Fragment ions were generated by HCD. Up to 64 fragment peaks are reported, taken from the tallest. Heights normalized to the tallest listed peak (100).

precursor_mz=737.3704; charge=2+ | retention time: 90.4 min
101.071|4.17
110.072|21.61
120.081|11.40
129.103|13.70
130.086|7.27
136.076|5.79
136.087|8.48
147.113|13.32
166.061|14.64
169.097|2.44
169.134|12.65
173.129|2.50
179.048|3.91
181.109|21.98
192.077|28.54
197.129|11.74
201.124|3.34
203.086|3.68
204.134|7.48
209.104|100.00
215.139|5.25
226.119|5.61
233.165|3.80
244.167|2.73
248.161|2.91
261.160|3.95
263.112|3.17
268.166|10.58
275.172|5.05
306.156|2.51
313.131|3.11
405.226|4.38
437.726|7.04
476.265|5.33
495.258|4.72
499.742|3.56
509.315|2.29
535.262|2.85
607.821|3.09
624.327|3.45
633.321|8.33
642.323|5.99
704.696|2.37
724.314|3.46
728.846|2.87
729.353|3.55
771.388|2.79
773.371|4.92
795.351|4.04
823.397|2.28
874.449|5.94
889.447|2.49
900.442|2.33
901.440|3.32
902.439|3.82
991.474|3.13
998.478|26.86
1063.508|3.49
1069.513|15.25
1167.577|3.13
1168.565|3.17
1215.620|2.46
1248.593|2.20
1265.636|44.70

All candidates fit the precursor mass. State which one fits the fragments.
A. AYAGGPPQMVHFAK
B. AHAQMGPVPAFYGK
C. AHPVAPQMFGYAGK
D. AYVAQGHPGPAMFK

C

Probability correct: 99%
Peaks accounted for: {"imm(Q)": 101.071, "imm(H)": 110.072, "imm(F)": 120.081, "y1-H2O": 129.103, "y1-NH3": 130.086, "imm(Y)": 136.076, "y1": 147.113, "int(AP)": 169.097, "int(PV-CO)": 169.134, "a2": 181.109, "int(PV)": 197.129, "y2": 204.134, "b2": 209.104, "int(PQ)": 226.119, "int(PVA)": 268.166, "y3": 275.172, "b3": 306.156, "b4": 405.226, "b5": 476.265, "y5": 495.258, "y9(2+)": 499.742, "y10(2+)": 535.262, "y12(2+)": 633.321, "y6": 642.323, "int(PQMFGY)": 724.314, "y7": 773.371, "y9": 998.478, "y10": 1069.513, "y12": 1265.636}